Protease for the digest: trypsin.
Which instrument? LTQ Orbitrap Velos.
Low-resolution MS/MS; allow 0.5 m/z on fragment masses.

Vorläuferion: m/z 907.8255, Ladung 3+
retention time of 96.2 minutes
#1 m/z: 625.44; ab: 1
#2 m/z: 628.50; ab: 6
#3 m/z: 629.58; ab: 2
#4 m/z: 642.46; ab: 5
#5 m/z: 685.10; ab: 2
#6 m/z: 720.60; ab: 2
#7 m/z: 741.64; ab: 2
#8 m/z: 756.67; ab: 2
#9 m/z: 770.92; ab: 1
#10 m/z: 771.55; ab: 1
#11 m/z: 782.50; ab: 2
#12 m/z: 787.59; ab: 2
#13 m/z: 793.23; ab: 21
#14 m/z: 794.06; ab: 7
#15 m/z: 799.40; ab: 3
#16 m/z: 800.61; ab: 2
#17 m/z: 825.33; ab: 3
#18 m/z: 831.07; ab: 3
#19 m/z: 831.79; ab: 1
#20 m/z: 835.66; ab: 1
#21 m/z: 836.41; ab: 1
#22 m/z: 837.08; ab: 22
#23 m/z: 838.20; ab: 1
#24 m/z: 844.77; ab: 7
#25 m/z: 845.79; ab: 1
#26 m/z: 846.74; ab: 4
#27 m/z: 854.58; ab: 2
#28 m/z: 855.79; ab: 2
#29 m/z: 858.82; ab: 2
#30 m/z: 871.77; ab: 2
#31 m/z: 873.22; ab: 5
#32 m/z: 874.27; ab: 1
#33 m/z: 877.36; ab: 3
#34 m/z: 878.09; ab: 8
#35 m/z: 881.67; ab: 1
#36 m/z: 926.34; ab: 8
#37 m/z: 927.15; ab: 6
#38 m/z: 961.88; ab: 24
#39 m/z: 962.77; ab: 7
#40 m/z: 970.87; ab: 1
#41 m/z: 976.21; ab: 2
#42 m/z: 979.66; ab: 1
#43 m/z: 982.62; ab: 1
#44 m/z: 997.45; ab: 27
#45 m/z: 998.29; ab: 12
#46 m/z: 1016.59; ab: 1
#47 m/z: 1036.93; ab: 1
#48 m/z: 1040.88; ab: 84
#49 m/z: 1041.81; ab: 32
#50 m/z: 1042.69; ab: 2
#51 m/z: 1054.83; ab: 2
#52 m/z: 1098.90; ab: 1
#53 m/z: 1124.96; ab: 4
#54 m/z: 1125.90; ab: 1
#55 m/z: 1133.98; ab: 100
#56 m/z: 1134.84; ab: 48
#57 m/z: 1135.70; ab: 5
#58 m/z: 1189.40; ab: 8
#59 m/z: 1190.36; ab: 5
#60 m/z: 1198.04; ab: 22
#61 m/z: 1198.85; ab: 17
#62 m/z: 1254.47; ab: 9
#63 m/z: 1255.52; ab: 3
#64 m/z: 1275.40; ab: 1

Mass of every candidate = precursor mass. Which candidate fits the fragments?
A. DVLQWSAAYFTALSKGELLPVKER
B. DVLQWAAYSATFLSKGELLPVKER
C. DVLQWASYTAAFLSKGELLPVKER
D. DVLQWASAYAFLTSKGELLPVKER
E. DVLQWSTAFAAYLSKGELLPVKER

DVLQWSAAYFTALSKGELLPVKER, option A. Number of matched b and y ions: 18 for A, 11 for B, 14 for C, 14 for D and 13 for E.

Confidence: 99%
Fragment matches:
628.50	y5
629.58	y5+i
642.46	b5
720.60	y13(2+)
793.23	y21-H2O(3+) or y21-NH3(3+)
844.77	y15(2+)
961.88	y17(2+)
997.45	y18(2+)
1040.88	y19(2+) or y9
1133.98	y20(2+)
1198.04	y21(2+)
1254.47	y22(2+)